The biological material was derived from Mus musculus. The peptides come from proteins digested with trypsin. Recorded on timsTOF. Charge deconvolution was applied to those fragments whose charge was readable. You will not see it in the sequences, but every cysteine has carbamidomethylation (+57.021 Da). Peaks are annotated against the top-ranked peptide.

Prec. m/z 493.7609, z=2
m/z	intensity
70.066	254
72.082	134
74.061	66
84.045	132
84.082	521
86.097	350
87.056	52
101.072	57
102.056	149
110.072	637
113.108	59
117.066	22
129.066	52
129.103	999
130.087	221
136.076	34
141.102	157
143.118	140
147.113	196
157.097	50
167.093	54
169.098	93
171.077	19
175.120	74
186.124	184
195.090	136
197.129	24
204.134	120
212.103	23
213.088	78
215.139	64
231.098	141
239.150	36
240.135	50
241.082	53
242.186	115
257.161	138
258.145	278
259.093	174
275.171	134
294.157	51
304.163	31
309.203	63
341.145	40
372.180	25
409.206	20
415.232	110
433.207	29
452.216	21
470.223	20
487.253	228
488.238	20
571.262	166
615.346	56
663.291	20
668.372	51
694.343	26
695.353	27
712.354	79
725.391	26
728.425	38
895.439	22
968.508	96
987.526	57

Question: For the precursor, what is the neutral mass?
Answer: 985.507 Da; that is (m/z − 1.00728) times 2.

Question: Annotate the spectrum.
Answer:
y1: 147.113
y2: 275.171
y4: 487.253
y5: 615.346
y6: 728.425
b2: 259.093
b3: 372.180
b6: 712.354
y1-H2O: 129.103
y1-NH3: 130.087
y2-H2O: 257.161
y2-NH3: 258.145
y4-NH3: 470.223
b2-H2O: 241.082
b6-H2O: 694.343
a1: 102.056
a2: 231.098
PDQ internal: 341.145
imm. P: 70.066
imm. E-H2O: 84.045
imm. K-NH3: 84.082
imm. L/I: 86.097
imm. Q: 101.072

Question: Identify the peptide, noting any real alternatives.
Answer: EELKPDQK - 0.99

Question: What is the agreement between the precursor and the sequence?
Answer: The computed m/z is 493.7613; the error is therefore -0.8 ppm.

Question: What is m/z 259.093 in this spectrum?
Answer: The peak at m/z 259.093 comes from b2, that is, the first 2 residues (EE), charge 1+.

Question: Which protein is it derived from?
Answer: Signal recognition particle subunit SRP68 (Srp68, Q8BMA6), residues 352 to 359.

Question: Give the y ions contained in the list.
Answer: y1, y2, y4, y5 and y6.